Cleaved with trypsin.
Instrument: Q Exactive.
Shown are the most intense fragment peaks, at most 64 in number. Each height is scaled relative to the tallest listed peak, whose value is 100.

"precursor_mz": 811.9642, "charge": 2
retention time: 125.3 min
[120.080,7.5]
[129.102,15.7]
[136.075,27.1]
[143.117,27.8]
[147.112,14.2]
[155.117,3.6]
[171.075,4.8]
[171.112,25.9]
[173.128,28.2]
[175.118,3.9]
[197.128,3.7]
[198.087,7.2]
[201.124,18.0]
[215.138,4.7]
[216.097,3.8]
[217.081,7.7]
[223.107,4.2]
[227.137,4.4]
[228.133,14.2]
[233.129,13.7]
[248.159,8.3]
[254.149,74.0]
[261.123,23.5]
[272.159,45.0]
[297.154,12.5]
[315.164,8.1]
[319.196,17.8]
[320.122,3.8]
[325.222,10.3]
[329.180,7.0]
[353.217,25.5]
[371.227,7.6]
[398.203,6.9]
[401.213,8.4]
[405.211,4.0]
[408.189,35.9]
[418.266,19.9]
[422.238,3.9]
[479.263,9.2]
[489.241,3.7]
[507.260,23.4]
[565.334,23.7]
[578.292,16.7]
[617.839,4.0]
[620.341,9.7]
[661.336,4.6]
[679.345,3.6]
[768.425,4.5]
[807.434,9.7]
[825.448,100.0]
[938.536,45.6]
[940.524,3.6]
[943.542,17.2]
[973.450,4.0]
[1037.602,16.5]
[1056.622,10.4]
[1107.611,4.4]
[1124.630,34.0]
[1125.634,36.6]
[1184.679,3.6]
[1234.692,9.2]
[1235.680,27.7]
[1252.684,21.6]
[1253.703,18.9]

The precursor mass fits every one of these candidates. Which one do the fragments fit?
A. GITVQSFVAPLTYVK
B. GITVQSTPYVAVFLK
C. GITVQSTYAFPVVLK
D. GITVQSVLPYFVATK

Which one? D, GITVQSVLPYFVATK. The b and y ions that match come to 7 for A, 7 for B, 7 for C and 13 for D.

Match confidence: confident, 99%
Peak annotations:
120.080: imm(F)
129.102: y1-H2O
136.075: imm(Y)
143.117: a2
147.112: y1
171.112: b2
173.128: TV-CO internal
197.128: IT-H2O internal
198.087: QS-H2O internal
201.124: TV internal
215.138: IT internal
216.097: QS internal
228.133: VQ internal
233.129: PY-CO internal
248.159: y2
254.149: b3-H2O
261.123: PY internal
272.159: b3
297.154: VQS-H2O internal
315.164: VQS internal
319.196: y3
329.180: TVQ internal
353.217: b4-H2O
371.227: b4
408.189: PYF internal
418.266: y4
507.260: PYFV internal
565.334: y5
578.292: PYFVA internal
617.839: y11-H2O²⁺
679.345: PYFVAT internal
807.434: y7-H2O
825.448: y7
938.536: y8
1037.602: y9
1107.611: y10-NH3
1124.630: y10
1125.634: y10 iso1
1234.692: y11-H2O
1252.684: y11